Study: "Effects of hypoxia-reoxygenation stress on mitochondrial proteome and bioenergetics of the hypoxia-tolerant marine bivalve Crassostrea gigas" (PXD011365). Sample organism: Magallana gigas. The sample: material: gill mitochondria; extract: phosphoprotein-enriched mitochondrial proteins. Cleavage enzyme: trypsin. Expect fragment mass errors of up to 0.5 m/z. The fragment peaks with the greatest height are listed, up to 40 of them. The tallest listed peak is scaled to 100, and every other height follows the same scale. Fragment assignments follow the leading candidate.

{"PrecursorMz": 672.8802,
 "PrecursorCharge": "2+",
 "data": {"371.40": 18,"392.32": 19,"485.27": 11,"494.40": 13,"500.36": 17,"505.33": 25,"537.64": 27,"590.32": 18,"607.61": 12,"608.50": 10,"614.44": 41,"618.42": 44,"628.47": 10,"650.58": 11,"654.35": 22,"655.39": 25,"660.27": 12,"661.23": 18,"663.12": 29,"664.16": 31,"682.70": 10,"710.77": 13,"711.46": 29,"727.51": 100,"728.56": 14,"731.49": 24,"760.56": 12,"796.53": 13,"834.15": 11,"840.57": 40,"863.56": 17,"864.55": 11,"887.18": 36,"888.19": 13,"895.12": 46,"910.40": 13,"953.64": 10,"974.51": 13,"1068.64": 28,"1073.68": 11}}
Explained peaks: 371.40 is y3; 500.36 is y4; 614.44 is y5; 727.51 is y6; 840.57 is y7; 953.64 is y8; 1068.64 is y9; 392.32 is b3; 505.33 is b4; 618.42 is b5; 731.49 is b6; 974.51 is b8; 664.16 is precursor-18^2; 728.56 is y6+i
Call: YLDLIINEPVR [99%]
Modified residues: none; Monoisotopic mass: 1343.7449 Da; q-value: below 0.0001